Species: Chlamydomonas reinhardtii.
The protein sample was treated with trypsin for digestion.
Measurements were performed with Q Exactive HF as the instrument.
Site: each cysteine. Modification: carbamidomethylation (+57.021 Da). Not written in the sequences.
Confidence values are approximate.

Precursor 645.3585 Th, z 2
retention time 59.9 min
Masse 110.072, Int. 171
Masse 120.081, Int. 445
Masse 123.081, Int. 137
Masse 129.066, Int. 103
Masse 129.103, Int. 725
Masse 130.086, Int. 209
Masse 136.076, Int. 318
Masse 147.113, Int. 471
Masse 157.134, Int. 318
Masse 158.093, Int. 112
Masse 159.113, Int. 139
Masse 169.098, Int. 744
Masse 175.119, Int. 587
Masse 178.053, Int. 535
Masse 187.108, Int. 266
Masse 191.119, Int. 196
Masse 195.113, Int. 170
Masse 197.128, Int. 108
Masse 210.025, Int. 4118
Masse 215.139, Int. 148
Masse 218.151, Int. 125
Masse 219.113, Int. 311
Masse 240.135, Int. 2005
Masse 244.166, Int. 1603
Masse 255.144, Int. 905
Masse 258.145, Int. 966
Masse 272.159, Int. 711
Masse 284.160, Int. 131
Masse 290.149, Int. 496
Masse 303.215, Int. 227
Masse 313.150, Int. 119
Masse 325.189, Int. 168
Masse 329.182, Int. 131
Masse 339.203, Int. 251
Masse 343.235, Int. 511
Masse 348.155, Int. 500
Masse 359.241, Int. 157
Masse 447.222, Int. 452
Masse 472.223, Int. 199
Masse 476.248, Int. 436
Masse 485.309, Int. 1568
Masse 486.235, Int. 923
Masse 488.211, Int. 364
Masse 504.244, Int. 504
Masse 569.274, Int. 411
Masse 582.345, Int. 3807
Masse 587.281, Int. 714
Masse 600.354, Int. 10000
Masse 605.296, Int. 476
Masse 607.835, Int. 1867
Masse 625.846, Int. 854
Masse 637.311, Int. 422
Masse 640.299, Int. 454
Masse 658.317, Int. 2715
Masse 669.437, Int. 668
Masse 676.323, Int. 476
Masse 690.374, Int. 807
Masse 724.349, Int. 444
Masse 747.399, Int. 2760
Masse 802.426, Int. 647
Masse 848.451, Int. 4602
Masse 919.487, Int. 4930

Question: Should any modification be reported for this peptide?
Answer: No modifications to list.

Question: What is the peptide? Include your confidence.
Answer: VSALATGPSYVPK
Estimated confidence: 0.99

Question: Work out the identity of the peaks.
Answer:
y9: 919.487
y8: 848.451
y7: 747.399
b3-H2O: 240.135
y2: 244.166
b3: 258.145
b2-H2O: 169.098
y1-H2O: 129.103
int SAL: 272.159
y3: 343.235
int PSY: 348.155
y1: 147.113
int PSYV: 447.222
immonium Y: 136.076
b2: 187.108
y1-NH3: 130.086
a2: 159.113

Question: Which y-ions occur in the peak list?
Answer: y1, y2, y3, y7, y8 and y9.

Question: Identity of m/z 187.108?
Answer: Ion: b2. m/z: 187.108. Corresponds to the first 2 residues (VS), charge 1+.